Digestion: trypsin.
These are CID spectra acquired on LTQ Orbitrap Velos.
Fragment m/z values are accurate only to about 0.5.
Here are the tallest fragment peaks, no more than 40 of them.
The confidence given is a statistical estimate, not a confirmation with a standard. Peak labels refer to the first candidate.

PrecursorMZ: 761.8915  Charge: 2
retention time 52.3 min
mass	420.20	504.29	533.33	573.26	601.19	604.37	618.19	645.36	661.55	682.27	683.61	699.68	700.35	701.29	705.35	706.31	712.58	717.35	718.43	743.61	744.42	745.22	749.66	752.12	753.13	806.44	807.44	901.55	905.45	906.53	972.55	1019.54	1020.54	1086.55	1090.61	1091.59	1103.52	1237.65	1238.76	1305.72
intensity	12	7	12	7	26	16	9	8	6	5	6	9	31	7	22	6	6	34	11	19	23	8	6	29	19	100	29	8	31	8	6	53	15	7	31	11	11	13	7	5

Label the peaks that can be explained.
420.20 [y(4)]; 533.33 [y(5) +L]; 604.37 [y(6) +A]; 705.35 [y(7) +T]; 806.44 [y(8) +T]; 905.45 [y(9) +V]; 1019.54 [y(10) +N]; 1090.61 [y(11) +A]; 1237.65 [y(12) +F]; 712.58 [y(14)++ +GE]; 504.29 [b(5)]; 618.19 [b(6) +N]; 717.35 [b(7) +V]; 1103.52 [b(11)]; 1305.72 [b(13) +SD]; 601.19 [b(6)-NH3]; 700.35 [b(7)-NH3]; 901.55 [b(9)-H2O]; 972.55 [b(10)-H2O]; 1086.55 [b(11)-NH3]; 701.29 [b(7)-NH3 13C]; 706.31 [y(7) 13C]; 718.43 [b(7) 13C]; 807.44 [y(8) 13C]; 906.53 [y(9) 13C]; 1020.54 [y(10) 13C]; 1091.59 [y(11) 13C]; 1238.76 [y(12) 13C]

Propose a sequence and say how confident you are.
VGEFANVTTALSDAK, probability 0.99